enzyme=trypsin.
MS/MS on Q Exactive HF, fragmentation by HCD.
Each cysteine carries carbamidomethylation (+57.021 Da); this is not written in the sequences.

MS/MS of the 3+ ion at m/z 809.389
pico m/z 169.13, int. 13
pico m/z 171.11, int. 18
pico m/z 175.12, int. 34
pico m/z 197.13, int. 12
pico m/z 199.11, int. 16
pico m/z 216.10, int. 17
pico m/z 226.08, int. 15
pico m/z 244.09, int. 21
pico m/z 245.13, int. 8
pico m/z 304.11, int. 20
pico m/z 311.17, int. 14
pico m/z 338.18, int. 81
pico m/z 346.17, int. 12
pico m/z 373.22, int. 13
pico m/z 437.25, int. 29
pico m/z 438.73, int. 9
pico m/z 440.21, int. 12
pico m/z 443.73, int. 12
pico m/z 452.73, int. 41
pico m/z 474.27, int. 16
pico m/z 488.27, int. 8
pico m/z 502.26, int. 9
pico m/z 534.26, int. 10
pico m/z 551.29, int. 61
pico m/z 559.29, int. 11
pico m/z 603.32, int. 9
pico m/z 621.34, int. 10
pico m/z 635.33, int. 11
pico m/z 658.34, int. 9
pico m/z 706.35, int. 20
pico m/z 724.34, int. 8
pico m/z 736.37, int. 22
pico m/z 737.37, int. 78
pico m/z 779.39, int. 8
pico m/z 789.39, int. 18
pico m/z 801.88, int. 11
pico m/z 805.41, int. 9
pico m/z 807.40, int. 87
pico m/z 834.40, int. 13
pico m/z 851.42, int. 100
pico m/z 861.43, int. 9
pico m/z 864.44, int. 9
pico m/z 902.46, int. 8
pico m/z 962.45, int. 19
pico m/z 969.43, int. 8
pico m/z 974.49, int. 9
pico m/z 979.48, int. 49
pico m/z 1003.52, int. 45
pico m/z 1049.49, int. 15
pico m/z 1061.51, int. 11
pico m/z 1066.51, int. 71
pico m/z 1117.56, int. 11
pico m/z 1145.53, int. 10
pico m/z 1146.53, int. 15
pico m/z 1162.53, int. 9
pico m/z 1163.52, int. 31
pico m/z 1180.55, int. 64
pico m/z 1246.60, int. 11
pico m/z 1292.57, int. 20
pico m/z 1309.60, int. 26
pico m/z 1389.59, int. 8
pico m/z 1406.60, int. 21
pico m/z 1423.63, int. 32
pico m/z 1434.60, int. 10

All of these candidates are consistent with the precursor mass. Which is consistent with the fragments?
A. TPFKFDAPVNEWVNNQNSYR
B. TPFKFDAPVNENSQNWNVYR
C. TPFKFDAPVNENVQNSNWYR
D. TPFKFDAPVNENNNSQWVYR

B: TPFKFDAPVNENSQNWNVYR.

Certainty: secure
Peak annotations: 169.13 -> internal PV-CO, 171.11 -> a2+, 175.12 -> y1+, 197.13 -> internal PV, 199.11 -> b2+, 216.10 -> internal SQ, 226.08 -> internal NE-H2O, 244.09 -> internal NE, 245.13 -> internal PF, 311.17 -> b5++, 338.18 -> y2+, 346.17 -> b3+, 373.22 -> internal PFK, 437.25 -> y3+, 440.21 -> internal PVNE, 443.73 -> b8-H2O++, 452.73 -> b8++, 474.27 -> b4+, 502.26 -> b9++, 534.26 -> y4-NH3+, 551.29 -> y4+, 559.29 -> b10++, 603.32 -> b5-H2O+, 621.34 -> b5+, 706.35 -> internal PFKFDA, 736.37 -> b6+, 737.37 -> y5+, 789.39 -> b7-H2O+, 801.88 -> y13-NH3++, 807.40 -> b7+, 851.42 -> y6+, 962.45 -> y7-NH3+, 979.48 -> y7+, 1003.52 -> b9+, 1049.49 -> y8-NH3+, 1066.51 -> y8+, 1117.56 -> b10+, 1162.53 -> y9-H2O+, 1163.52 -> y9-NH3+, 1180.55 -> y9+, 1246.60 -> b11+, 1292.57 -> y10-NH3+, 1309.60 -> y10+, 1406.60 -> y11-NH3+, 1423.63 -> y11+